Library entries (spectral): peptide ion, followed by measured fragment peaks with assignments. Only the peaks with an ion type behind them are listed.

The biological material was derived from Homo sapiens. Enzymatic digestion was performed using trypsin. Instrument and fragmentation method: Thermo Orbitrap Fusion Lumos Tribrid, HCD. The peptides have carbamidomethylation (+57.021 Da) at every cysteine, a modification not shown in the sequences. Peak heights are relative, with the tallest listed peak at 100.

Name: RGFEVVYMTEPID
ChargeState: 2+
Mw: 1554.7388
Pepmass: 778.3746
data:
  1212.574: 37  # b10+
  1184.577: 59  # a10+
  1083.532: 9  # b9+
  1066.511: 6  # y9+
  1065.521: 13  # b9-H2O+
  1055.536: 12  # a9+
  982.483: 15  # b8+
  954.487: 15  # a8+
  851.444: 33  # b7+
  823.444: 13  # a7+
  688.379: 50  # b6+
  660.384: 17  # a6+
  589.310: 17  # b5+
  572.280: 5  # b5-NH3+
  561.316: 6  # a5+
  490.242: 15  # b4+
  344.182: 65  # y3+
  247.129: 20  # y2+
  211.144: 45  # internal PI
  183.149: 100  # internal PI-CO
  136.076: 22  # imm Y
  120.081: 8  # imm F
  104.053: 7  # imm M
  102.055: 8  # imm E
Reliability: confident

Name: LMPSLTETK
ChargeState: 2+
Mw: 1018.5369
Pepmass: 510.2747
data:
  775.421: 51  # y7+
  678.368: 50  # y6+
  591.335: 22  # y5+
  528.266: 13  # internal PSLTE
  478.253: 28  # y4+
  399.223: 9  # internal PSLT
  388.214: 48  # y7++
  377.204: 10  # y3+
  359.193: 10  # y3-H2O+
  298.176: 9  # internal PSL
  280.166: 16  # internal PSL-H2O
  248.160: 41  # y2+
  217.137: 100  # a2+
  201.123: 15  # internal SL
  185.092: 23  # internal PS
  183.113: 10  # internal SL-H2O
  167.081: 10  # internal PS-H2O
  157.097: 12  # internal PS-CO
  147.113: 27  # y1+
  130.086: 20  # y1-NH3+
  129.102: 31  # y1-H2O+
  104.053: 9  # imm M
  86.096: 95  # imm L/I
  84.081: 21  # imm K-NH3
Reliability: confident